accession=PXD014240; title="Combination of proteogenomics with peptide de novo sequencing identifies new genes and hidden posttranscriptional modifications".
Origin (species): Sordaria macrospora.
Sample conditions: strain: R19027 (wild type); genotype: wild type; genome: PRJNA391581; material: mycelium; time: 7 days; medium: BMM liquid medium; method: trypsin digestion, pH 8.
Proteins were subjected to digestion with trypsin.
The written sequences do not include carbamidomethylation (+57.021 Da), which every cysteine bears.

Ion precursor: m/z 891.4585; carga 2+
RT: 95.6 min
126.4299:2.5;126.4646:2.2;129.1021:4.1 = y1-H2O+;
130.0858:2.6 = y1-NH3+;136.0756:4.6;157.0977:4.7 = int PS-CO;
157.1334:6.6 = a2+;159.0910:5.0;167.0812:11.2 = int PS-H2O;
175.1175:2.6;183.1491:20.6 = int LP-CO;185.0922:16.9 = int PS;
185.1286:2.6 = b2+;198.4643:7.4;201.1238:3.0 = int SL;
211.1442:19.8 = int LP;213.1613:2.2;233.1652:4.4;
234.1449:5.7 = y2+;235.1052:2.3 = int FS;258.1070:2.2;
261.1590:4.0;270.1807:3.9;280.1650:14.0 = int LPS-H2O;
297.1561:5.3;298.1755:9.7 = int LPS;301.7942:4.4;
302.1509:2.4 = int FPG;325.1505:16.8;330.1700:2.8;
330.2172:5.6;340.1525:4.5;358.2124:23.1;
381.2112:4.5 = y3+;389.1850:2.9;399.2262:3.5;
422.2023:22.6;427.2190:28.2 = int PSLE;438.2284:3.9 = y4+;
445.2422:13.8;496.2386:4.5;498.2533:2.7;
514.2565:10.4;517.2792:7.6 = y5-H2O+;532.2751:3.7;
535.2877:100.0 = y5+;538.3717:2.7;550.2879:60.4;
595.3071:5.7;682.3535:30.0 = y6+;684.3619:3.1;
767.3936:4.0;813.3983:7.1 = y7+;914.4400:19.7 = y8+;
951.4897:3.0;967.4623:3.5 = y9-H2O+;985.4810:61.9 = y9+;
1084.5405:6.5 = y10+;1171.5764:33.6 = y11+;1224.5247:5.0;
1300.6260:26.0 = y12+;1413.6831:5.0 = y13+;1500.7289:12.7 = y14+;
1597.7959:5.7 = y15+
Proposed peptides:
1) ALPSLESVATMFPGFSK, 0.99
Elemental formula: C82H128N18O24S
Calculated mass: 1780.9070 Da
Share of listed intensity explained: 66%
Cleavages seen: 14 of 16
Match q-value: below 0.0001